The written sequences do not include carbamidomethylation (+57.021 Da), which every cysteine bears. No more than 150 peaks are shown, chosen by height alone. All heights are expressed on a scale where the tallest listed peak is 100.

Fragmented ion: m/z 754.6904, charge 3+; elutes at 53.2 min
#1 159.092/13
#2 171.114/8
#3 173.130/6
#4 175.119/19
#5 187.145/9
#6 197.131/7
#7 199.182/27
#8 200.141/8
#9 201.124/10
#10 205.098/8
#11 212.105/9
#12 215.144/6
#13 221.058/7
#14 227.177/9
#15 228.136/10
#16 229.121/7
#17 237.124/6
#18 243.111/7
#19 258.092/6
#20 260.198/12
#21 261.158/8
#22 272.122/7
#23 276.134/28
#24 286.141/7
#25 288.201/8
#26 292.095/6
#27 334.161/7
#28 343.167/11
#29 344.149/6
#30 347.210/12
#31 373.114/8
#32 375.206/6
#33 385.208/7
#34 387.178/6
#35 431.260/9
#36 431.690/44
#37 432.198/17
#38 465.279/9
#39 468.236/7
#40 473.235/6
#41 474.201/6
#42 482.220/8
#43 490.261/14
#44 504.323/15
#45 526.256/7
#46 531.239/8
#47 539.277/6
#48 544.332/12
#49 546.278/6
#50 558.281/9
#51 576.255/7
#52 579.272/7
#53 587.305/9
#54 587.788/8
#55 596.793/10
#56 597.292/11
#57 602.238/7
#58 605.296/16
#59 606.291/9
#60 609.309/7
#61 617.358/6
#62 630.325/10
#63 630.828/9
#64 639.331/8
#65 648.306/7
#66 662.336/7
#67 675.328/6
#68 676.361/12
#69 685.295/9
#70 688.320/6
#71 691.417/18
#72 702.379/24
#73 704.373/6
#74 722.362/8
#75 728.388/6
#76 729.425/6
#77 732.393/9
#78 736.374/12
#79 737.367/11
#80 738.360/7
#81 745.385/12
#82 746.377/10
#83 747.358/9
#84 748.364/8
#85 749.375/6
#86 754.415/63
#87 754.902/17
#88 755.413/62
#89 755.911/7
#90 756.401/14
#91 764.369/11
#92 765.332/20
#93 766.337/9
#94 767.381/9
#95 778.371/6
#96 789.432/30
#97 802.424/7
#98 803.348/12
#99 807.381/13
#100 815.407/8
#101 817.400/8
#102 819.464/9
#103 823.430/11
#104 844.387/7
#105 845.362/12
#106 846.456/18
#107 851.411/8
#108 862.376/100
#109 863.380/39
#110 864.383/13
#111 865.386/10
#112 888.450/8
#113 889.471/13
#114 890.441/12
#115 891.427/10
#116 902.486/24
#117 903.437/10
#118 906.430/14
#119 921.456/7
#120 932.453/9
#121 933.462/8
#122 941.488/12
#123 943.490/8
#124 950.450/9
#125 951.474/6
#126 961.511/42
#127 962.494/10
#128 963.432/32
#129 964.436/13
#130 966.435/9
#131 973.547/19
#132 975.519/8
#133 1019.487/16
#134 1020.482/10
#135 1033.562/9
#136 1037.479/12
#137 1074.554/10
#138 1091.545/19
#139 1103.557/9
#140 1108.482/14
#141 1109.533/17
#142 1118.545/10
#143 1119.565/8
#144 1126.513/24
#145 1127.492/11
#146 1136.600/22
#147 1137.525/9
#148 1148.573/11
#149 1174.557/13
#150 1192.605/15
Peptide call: AGFVGGQFWSVYTPCDTQNK (confidence 0.99)
Mods: only the fixed ones | Chemical formula: C102H144N26O31S | Calculated monoisotopic mass: 2261.0212 Da | Precursor error: +12.5 ppm | Matched intensity: 29% | Cleavages seen: 11 of 19 | From protein: Dipeptidase 1 (DPEP1, P16444) | Residues: 73-92 | Species: Homo sapiens | Precursor neutral mass: 2261.049 Da
What each peak is:
mz,ion
261.158,y2
490.261,y4
605.296,y5
765.332,y6
862.376,y7
431.690,y7(2+)
963.432,y8
482.220,y8(2+)
276.134,b3
375.206,b4
764.369,b8
950.450,b9
1037.479,b10
473.235,y4-17
237.124,y4-17(2+)
845.362,y7-17
1108.482,y9-18
746.377,b8-18
747.358,b8-17
932.453,b9-18
1019.487,b10-18
1118.545,b11-18
347.210,a4
243.111,internal GGQ
159.092,imm(W)
748.364,b8-17 M+1
766.337,y6 M+1
863.380,y7 M+1
864.383,y7 M+2
865.386,y7 M+3
933.462,b9-18 M+1
964.436,y8 M+1
1020.482,b10-18 M+1

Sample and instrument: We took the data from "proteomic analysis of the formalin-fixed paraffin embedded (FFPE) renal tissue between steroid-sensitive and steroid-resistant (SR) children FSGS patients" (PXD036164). Sampled organism(s): Homo sapiens. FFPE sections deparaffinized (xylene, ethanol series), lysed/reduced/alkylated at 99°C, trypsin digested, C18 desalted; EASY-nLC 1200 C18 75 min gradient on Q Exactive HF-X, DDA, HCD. The sample: material: kidney biopsy, formalin-fixed paraffin-embedded; clinical group: focal segmental glomerulosclerosis (children). Proteolysis was carried out with trypsin. Fragmentation was done with HCD.